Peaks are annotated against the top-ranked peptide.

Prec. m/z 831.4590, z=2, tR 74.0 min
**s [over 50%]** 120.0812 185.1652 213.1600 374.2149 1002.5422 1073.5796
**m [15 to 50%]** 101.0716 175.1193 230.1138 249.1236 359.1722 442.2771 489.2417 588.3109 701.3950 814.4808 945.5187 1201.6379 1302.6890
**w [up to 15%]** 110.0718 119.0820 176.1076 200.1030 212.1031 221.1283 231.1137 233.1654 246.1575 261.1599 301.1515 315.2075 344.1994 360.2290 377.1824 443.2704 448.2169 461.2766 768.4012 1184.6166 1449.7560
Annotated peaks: 175.1193 (y1 +R); 246.1575 (y2 +A); 374.2149 (y3 +Q); 489.2417 (y4 +D); 588.3109 (y5 +V); 701.3950 (y6 +L); 814.4808 (y7 +L); 945.5187 (y8 +M); 1002.5422 (y9 +G); 1073.5796 (y10 +A); 1201.6379 (y11 +Q); 1302.6890 (y12 +T); 1449.7560 (y13 +F); 213.1600 (b2 +VL); 360.2290 (b3 +F); 461.2766 (b4 +T); 1184.6166 (y11-NH3); 443.2704 (b4-H2O); 185.1652 (a2); 200.1030 (internal QA); 212.1031 (internal TQ-H2O); 221.1283 (internal FT-CO); 230.1138 (internal TQ); 231.1137 (internal FT-H2O); 233.1654 (internal LF-CO); 249.1236 (internal FT); 261.1599 (internal LF); 301.1515 (internal TQA); 359.1722 (internal FTQ-H2O); 377.1824 (internal FTQ); 448.2169 (internal FTQA); 101.0716 (Imm-Q); 120.0812 (Imm-F)
Ranked matches: {"VLFTQAGMLLVDQAR": "99%"}
Elemental formula: C74H124N20O21S
Theoretical neutral mass: 1660.8971 Da
Precursor error: +3.8 ppm
Explained intensity: 94%
Measured neutral mass: 1660.903 Da
Stretches of unproven order: V1-L2

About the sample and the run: Proteolysis was carried out with trypsin. The spectra come from Q Exactive HF, and fragmentation was by HCD.